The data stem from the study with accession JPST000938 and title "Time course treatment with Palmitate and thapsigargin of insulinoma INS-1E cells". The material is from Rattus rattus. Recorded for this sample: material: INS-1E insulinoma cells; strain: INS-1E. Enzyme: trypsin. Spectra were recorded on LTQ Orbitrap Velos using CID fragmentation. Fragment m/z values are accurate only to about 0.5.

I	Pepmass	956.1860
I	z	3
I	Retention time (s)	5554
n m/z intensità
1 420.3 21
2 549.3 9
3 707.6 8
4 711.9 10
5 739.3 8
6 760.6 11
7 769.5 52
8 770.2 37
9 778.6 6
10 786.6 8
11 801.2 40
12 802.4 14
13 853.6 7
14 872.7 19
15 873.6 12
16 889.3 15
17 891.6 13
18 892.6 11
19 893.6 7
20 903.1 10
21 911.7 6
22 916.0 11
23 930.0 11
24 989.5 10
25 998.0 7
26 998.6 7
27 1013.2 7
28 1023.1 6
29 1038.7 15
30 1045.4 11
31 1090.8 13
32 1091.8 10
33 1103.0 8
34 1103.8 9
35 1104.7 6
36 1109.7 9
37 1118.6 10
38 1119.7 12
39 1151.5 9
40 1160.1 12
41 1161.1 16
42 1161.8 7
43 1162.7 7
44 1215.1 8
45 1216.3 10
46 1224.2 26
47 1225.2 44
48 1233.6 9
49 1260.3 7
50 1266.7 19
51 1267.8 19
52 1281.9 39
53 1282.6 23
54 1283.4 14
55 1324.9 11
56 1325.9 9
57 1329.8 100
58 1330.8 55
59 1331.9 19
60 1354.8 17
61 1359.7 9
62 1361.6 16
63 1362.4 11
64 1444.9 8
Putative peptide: (itraq8)-DETGAIFIDRDPAAFAPILNFLR
How sure: confident
Lower-ranked matches: n/a
Molecular formula: C125[13C]7H204N33[15N]O37
Theoretical neutral mass: 2865.5332 Da
Precursor error: +1.0 ppm
Share of listed intensity explained: 52%
Bond coverage: 12 of 22
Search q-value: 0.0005
Observed mass: 2865.536 Da
Order not fixed by the main ion series: E2-G4, I8-D9, P12-A13, F15-A16, P17-I18, L19-R23
Fragment matches:
mz,ion
420.3,b(1)
549.3,b(2) or y(4)
707.6,b(4)
760.6,b(11)-H2O++
769.5,b(11)++
778.6,b(5)
801.2,y(14)++
853.6,b(13)++
872.7,y(7)
873.6,y(7) isotope
889.3,b(14)++
891.6,b(6)
998.0,b(16)++
1038.7,b(7)
1045.4,y(18)++
1090.8,y(9)
1091.8,y(9) isotope
1103.0,b(18)++
1160.1,y(21)++ or b(19)++
1161.8,y(10)
1224.2,y(22)++
1266.7,b(9)
1267.8,b(9) isotope
1329.8,y(12)
1330.8,y(12) isotope
1444.9,y(13)